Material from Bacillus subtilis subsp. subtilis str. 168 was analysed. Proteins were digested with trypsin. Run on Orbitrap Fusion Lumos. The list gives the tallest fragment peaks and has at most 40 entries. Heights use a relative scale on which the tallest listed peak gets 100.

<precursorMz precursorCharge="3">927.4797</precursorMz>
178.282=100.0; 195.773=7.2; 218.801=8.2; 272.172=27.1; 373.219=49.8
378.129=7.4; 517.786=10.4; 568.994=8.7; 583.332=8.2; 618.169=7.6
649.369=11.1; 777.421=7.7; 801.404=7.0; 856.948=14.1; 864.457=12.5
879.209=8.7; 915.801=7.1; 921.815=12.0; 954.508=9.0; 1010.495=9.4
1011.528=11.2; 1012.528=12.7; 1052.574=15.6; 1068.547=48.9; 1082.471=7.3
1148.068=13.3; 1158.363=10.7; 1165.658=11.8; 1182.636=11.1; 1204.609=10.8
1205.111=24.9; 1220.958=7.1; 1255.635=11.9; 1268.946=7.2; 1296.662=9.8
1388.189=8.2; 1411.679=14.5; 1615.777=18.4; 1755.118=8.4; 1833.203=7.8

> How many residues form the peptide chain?
It contains 25 residues.

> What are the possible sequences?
{"GLRVPDDISVIGFDDIGFSQYITPR": 0.99}

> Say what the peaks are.
y2 = 272.172 | y3 = 373.219 | int(FDD) = 378.129 | b10-H2O++ = 517.786 | b11++ = 583.332 | y5 = 649.369 | y6 = 777.421 | b16++ = 856.948 | y7 = 864.457 | y8 = 1011.528 | y8 isotope = 1012.528 | b10 = 1052.574 | y9 = 1068.547 | b21++ = 1148.068 | b11 = 1165.658 | b22++ = 1204.609 | b22++ isotope = 1205.111 | y11 = 1296.662 | y12 = 1411.679 | y14 = 1615.777

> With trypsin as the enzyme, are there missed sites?
The chain stayed uncut after R3, which makes 1.

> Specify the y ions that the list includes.
y2, y3, y5, y6, y7, y8, y9, y11, y12 and y14.

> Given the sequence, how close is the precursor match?
Since the calculated m/z is 927.4800, the error works out to -0.3 ppm.